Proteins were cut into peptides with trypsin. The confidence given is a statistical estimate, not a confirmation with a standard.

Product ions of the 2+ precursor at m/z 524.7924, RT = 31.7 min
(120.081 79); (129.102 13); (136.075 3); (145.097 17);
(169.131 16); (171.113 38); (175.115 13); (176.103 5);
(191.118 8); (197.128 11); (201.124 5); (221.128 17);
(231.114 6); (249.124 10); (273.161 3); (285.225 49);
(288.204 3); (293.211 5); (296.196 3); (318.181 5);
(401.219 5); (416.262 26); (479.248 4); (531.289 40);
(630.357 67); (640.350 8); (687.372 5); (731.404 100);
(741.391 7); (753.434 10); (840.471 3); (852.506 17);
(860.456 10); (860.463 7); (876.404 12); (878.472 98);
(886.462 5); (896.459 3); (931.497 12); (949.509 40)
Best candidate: VAFTVDQIR, 99%
Mods: none
Mass error: -1.0 ppm
Intensity explained: 71%
Backbone bonds with an ion: 7 of 8
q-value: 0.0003
Neutral mass: 1047.570 Da
Annotation: 120.081 F immonium; 171.113 b2; 201.124 internal TV; 221.128 internal FT-CO; 231.114 internal FT-H2O; 249.124 internal FT; 288.204 y2; 318.181 b3; 401.219 b4-H2O; 416.262 y3; 531.289 y4; 630.357 y5; 731.404 y6; 860.463 y7-H2O; 878.472 y7; 931.497 y8-H2O; 949.509 y8